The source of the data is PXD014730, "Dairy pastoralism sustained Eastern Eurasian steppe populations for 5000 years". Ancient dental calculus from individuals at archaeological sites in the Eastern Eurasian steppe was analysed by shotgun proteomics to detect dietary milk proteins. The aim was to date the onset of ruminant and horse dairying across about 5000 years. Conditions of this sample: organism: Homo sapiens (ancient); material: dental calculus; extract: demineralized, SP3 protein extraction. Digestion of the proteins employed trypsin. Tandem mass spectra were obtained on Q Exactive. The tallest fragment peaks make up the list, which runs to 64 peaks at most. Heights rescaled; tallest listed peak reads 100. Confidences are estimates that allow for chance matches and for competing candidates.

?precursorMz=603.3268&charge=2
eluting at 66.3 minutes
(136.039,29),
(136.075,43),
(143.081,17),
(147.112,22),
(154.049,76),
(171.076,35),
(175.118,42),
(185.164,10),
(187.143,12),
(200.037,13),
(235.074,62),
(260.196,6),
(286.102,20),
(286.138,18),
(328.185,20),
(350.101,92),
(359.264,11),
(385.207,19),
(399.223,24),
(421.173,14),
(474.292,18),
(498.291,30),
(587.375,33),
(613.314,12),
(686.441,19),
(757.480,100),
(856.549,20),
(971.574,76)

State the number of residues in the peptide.
11 amino acid residues.

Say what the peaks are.
| m/z | ion |
|---|---|
| 147.112 | y1+ +K |
| 260.196 | y2+ +I |
| 359.264 | y3+ +V |
| 474.292 | y4+ +D |
| 587.375 | y5+ +L |
| 686.441 | y6+ +V |
| 757.480 | y7+ +A |
| 856.549 | y8+ +V |
| 971.574 | y9+ +D |
| 235.074 | b2+ +SM[Oxidation] |
| 350.101 | b3+ +D |
| 171.076 | b2-CH4SO+ |
| 286.102 | b3-CH4SO+ |
| 286.138 | internal DVA |
| 328.185 | internal VLD |
| 385.207 | internal DVAV |
| 399.223 | internal AVLD |

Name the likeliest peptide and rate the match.
SM[Oxidation]DVAVLDVIK [very strong]